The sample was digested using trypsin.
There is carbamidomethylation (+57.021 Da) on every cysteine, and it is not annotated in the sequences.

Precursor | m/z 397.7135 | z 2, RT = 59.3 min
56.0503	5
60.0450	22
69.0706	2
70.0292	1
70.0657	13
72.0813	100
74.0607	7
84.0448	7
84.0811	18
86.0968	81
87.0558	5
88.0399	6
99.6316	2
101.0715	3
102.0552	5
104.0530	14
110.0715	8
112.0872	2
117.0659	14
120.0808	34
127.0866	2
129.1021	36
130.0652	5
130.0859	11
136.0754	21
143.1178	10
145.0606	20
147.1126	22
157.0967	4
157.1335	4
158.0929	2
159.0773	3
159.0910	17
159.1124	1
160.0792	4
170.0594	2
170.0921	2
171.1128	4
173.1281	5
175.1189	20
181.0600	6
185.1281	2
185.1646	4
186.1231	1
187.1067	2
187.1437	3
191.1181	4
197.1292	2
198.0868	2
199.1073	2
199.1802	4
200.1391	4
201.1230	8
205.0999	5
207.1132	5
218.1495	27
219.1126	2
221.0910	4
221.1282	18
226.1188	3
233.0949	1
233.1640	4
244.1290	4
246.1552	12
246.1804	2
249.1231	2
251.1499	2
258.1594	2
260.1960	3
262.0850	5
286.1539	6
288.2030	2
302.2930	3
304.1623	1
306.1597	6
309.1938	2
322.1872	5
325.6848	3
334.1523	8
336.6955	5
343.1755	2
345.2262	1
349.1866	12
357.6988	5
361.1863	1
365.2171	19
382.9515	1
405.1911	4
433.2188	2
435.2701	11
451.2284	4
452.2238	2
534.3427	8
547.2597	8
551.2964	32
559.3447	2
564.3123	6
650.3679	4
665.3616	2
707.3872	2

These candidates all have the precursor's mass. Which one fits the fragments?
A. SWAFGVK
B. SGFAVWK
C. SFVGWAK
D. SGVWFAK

Answer: D
In terms of matched b and y ions, the counts are 3 for A, 5 for B, 3 for C and 9 for D.

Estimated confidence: 0.99
Marked peaks: {"60.0450": "a1", "72.0813": "immonium V", "84.0811": "immonium K-NH3", "117.0659": "a2", "120.0808": "immonium F", "129.1021": "y1-H2O", "130.0859": "y1-NH3", "145.0606": "b2", "147.1126": "y1", "159.0910": "immonium W", "200.1391": "y2-H2O", "201.1230": "y2-NH3", "218.1495": "y2", "226.1188": "b3-H2O", "244.1290": "b3", "325.6848": "y5 2+", "343.1755": "int. GVW", "365.2171": "y3", "405.1911": "int. WFA", "551.2964": "y4", "650.3679": "y5", "707.3872": "y6"}